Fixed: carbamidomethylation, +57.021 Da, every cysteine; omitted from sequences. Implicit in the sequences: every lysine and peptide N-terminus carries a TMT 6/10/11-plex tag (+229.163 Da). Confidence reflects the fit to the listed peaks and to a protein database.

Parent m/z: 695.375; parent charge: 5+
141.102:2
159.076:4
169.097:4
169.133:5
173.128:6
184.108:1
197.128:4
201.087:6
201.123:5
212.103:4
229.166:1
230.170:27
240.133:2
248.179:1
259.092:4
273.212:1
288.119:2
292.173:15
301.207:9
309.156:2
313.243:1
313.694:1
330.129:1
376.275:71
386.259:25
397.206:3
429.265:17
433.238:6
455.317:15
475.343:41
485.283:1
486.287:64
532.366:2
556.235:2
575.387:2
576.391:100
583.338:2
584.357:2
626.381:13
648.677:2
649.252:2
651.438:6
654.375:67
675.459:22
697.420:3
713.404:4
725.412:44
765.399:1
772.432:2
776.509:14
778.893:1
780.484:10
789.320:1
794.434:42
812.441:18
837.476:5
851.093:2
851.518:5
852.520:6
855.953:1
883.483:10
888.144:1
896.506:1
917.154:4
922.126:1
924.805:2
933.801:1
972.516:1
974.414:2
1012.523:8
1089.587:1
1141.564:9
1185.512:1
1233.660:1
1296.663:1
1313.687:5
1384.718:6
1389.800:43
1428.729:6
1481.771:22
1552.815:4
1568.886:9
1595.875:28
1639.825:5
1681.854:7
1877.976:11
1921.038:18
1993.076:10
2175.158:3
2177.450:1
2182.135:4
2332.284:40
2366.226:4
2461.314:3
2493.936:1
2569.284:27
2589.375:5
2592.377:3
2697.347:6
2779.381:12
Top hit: AQGPAASAEEPKPVEAPAANSDQTVTVK, carrying a sodium ion in place of a proton (+21.982 Da) at an undetermined site (0.90)
Protein match: Brain acid soluble protein 1 (BASP1, P80723)
Protein positions: 199-226
Taxon: Homo sapiens
Peak labels:
ion	m/z
y1+	376.275
y2+	475.343
y3+	576.391
y4+	675.459
y5+	776.509
y10+	1313.687
y11+	1384.718
y12+	1481.771
y13+	1552.815
y14+	1681.854
y16+	1877.976
y18+	2332.284
y19+	2461.314
b1+	301.207
b2+	429.265
b3+	486.287
b4+	583.338
b5+	654.375
b6+	725.412
b7+	812.441
b8+	883.483
b9+	1012.523
b10+	1141.564
b12+	1595.875
b14++	896.506
b15+	1921.038
b22+	2569.284
b23+	2697.347
y10-NH3+	1296.663
b7-H2O+	794.434
a1+	273.212
a5+	626.381
a6+	697.420
PA-CO internal	141.102
AS internal	159.076
PA internal	169.097
PV-CO internal	169.133
TV-CO internal	173.128
PV internal	197.128
AE internal	201.087
TV internal	201.123
PAA internal	240.133
EE internal	259.092
SAE internal	288.119
AEE internal	330.129
PVEA internal	397.206
PK internal	455.317
EPK internal	584.357
PKPV internal	651.438
EEPK internal	713.404
PKPVE internal	780.484
PKPVEA internal	851.518
whole tag	230.170

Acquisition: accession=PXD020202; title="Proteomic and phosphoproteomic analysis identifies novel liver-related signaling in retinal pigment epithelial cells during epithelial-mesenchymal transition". In terms of species, the sample is from Homo sapiens. Experimental condition: strain: hiPSC-derived retinal pigment epithelium (from IMR-90 fibroblast iPSCs); material: cells. The sample was digested using trypsin. Acquired on Q Exactive. Note that fragments of known charge are reported as if singly charged.